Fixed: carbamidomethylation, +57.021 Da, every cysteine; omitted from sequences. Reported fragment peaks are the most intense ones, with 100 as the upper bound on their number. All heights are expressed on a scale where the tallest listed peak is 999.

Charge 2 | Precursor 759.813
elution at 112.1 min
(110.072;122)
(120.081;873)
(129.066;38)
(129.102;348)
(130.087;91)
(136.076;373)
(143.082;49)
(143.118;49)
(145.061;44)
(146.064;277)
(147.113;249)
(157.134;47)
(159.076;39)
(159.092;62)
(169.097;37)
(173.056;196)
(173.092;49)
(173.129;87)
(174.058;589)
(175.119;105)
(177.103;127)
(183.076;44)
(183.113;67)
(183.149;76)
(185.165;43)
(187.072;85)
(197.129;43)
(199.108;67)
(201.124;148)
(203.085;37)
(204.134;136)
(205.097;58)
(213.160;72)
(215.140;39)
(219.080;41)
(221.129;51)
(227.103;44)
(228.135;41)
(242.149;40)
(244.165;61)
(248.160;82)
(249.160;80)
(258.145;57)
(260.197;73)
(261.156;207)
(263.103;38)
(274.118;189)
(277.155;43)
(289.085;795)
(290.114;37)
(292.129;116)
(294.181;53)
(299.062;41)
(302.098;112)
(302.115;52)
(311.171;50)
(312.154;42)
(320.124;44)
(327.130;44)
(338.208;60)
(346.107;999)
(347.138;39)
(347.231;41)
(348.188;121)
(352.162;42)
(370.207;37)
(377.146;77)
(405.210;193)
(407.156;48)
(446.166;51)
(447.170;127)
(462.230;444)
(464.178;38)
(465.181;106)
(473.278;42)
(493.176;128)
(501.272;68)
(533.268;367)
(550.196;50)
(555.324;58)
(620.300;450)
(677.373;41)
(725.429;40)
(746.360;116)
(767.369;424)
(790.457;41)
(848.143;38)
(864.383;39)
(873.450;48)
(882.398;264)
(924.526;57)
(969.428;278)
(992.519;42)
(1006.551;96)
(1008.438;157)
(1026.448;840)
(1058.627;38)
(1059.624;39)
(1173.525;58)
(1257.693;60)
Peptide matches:
- [+42.0106]-MDGFGSDFSAGGSGGK - almost certain
Modified residues: acetylation on the N-terminus | Calculated mass: 1517.6093 Da | Share of listed intensity explained: 70% | Bond coverage: 15 of 15 | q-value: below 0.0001
Matched peaks:
120.081 → F immonium
129.066 → internal-AG
129.102 → y1-H2O
130.087 → y1-NH3
145.061 → internal-GS
146.064 → a1
147.113 → y1
159.076 → internal-SA
173.056 → internal-DG
174.058 → b1
177.103 → internal-GF-CO
204.134 → y2
205.097 → internal-GF
261.156 → y3
263.103 → internal-DF
274.118 → internal-FGS-H2O
289.085 → b2
292.129 → internal-FGS
320.124 → internal-DGF
346.107 → b3
348.188 → y4
377.146 → internal-DGFG
405.210 → y5
407.156 → internal-FGSD
462.230 → y6
465.181 → a4
493.176 → b4
533.268 → y7
550.196 → b5
620.300 → y8
767.369 → y9
864.383 → y10-H2O
882.398 → y10
969.428 → y11
1008.438 → y12-H2O
1026.448 → y12
1173.525 → y13

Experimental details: The sample under study is from Dicentrarchus labrax. Sample conditions: material: liver; time: 85 days of feeding. Protease: trypsin. Tandem mass spectra were obtained on Q Exactive.